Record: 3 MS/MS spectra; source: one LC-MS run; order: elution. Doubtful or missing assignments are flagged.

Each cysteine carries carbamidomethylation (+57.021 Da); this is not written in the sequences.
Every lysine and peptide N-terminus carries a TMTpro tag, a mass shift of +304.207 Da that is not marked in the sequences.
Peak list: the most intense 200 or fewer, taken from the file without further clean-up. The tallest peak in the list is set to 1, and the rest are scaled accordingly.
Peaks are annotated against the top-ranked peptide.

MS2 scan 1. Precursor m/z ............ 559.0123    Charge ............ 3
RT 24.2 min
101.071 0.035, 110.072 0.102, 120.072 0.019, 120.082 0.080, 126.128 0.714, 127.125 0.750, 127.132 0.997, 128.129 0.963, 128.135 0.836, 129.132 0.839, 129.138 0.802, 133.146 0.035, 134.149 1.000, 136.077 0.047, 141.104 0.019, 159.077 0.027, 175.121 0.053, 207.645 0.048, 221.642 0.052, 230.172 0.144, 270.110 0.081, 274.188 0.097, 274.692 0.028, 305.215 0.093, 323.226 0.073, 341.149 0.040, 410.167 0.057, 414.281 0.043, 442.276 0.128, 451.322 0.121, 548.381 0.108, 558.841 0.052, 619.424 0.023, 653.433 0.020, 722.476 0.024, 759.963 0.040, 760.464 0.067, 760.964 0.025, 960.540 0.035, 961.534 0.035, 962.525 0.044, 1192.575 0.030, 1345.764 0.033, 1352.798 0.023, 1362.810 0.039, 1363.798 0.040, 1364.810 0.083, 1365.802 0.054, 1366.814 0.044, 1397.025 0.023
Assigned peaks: no ion series assigned
Shortlist: none found

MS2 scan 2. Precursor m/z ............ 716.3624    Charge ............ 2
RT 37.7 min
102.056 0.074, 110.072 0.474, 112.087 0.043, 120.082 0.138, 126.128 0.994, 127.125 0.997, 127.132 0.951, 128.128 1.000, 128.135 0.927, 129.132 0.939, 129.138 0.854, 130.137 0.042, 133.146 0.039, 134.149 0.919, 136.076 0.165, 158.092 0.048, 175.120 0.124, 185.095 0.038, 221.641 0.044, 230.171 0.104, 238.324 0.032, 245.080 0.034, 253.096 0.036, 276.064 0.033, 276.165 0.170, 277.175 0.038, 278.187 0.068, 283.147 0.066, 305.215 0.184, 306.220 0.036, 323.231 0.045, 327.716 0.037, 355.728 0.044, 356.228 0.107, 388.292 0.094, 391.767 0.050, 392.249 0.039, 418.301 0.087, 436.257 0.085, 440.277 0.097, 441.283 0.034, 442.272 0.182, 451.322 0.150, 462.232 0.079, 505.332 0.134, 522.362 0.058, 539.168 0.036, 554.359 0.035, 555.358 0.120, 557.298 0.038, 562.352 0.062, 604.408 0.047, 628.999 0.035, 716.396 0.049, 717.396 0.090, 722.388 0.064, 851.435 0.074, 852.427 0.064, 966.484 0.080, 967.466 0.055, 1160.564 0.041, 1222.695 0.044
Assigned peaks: no ion series assigned
Shortlist: unknown

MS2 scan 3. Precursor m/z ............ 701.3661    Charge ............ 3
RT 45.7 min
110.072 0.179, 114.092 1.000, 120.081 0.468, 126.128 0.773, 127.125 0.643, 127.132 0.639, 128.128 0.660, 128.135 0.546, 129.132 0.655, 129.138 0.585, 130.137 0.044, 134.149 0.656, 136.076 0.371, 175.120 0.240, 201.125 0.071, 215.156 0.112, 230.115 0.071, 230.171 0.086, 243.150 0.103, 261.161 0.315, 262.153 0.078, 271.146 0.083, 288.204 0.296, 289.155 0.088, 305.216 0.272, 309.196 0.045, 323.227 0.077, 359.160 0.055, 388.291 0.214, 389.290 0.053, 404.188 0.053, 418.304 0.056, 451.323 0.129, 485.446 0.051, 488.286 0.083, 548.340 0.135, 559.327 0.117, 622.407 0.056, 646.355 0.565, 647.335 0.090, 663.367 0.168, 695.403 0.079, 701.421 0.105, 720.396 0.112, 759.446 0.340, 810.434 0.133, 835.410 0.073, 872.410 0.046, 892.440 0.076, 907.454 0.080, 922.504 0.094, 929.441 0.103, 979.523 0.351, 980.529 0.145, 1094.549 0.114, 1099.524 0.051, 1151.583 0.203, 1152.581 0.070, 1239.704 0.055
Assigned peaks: no ion series assigned
Shortlist: unknown

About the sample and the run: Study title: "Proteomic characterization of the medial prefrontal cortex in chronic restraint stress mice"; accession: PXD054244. The sample analysed here came from Mus musculus. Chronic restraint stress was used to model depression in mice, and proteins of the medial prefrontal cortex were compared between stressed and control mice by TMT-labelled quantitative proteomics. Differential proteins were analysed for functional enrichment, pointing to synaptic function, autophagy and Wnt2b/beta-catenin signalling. Sample details: material: medial prefrontal cortex. The protease used was trypsin. The mass spectrometer used for acquisition was Orbitrap Fusion Lumos.